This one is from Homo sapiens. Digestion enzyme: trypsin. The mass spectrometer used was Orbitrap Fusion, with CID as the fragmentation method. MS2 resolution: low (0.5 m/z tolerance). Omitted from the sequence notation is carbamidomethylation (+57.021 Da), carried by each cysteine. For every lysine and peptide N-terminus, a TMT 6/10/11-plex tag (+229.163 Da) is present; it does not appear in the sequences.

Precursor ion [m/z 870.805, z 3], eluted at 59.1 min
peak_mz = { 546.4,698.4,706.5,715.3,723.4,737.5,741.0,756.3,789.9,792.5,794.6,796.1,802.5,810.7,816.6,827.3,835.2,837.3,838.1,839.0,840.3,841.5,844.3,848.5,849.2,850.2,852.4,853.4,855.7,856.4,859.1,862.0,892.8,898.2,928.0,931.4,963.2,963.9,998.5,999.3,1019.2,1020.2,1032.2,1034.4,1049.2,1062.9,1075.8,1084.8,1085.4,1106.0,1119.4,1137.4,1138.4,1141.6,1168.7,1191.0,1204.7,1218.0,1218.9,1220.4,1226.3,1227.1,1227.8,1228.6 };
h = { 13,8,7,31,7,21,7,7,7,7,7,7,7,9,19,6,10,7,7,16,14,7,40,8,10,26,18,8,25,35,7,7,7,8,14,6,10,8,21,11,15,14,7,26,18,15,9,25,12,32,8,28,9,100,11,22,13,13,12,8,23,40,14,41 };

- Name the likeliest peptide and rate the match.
  VANTSTQTMGPRPAAAAAAATPAVR
Certainty: very strong, 99%

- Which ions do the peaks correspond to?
  756.3 is y8 | 827.3 is y9 +A | 789.9 is y17++ | 998.5 is y21++ | 1049.2 is y22++ +T | 1106.0 is y23++ +N | 1141.6 is y24++ +A | 931.4 is b7 | 737.5 is b12++ | 928.0 is b17++ | 963.9 is b18++ +A | 1034.4 is b20++ +AA | 1085.4 is b21++ +T